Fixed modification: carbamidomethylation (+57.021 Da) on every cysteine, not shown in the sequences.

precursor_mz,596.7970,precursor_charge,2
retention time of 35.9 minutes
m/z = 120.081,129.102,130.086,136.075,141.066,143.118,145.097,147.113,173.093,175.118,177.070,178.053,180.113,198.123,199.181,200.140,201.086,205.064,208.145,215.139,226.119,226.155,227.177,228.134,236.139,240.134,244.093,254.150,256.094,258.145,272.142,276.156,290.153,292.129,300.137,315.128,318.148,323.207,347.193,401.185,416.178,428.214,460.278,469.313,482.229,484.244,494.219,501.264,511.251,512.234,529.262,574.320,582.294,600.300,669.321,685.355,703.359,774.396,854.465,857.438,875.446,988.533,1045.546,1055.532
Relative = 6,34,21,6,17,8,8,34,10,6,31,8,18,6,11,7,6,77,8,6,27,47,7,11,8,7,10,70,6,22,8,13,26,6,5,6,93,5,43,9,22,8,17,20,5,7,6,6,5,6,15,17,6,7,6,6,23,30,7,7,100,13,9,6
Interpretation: M[Oxidation]GITAENIAEK
Certainty: 0.90
Alternative assignments: M[Oxidation]GITAENLAEK (0.10)
Leucine and isoleucine cannot be told apart here.
Formula: C49H85N13O19S
Calculated monoisotopic mass: 1191.5805 Da
Explained intensity: 74%
Backbone bonds with an ion: 10 of 10
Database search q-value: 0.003
Neutral mass: 1191.579 Da
Cleavage: one end was not made by the enzyme
Fragment matches (top candidate):
mz,ion
875.45,y8
318.15,b3
205.06,b2
254.15,b3-64
347.19,y3
147.11,y1
129.10,y1-18
177.07,a2
774.40,y7
290.15,a3
703.36,y6
416.18,int(TAEN)
258.15,y2-18
130.09,y1-17
574.32,y5
141.07,b2-64
460.28,y4
276.16,y2
988.53,y9
228.13,int(NI)
244.09,int(EN)
173.09,int(TA)
1045.55,y10
401.19,b4-18
145.10,int(TA-28)
428.21,int(AENI)
857.44,y8-18
200.14,int(NI-28)
201.09,int(AE)
215.14,int(IT)
669.32,b7-64
685.36,y6-18
315.13,int(AEN)
300.14,b3-18

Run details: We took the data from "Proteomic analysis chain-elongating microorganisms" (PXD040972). Sample details: organism: Clostridium kluyveri-dominated enrichment culture; material: cell pellet; medium: mineral medium. Protease: trypsin. The spectra come from Q Exactive, and fragmentation was by HCD.